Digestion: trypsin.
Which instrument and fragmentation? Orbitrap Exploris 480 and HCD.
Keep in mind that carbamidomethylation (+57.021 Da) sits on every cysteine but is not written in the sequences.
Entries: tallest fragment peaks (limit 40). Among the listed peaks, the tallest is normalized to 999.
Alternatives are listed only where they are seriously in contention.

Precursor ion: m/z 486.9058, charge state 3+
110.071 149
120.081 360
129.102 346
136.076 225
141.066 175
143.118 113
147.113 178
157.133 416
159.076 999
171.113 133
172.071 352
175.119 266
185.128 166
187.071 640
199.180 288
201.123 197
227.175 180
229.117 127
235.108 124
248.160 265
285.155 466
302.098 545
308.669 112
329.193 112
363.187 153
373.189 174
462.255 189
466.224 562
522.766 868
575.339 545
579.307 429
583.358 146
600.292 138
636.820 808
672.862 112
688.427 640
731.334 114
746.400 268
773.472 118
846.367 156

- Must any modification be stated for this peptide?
  None.

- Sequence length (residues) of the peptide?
  It has 13 residues.

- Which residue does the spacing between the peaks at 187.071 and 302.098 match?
  The match is aspartate (D): gap 115.027, residue mass 115.027.

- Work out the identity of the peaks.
  - a2, 159.08
- y9^2, 522.77
- y11^2, 636.82
- b2, 187.07
- y8^2, 466.22
- b3, 302.10
- y10^2, 579.31
- int(LA-28), 157.13
- int(LL-28), 199.18
- y1, 175.12
- int(DL-28), 201.12
- int(LL), 227.18
- y6^2, 373.19
- int(LA), 185.13
- int(DL), 229.12
- y3, 329.19
- y5^2, 308.67

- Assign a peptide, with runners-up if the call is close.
  DADLLADEMRPGR, firm, 99%
Probable second peptide in the scan: NGLILVDTK/2 at m/z 486.79, with y1 147.11, b2 172.07, y2 248.16, b3 285.16, y3 363.19, y4 462.26, y5 575.34, y6 688.43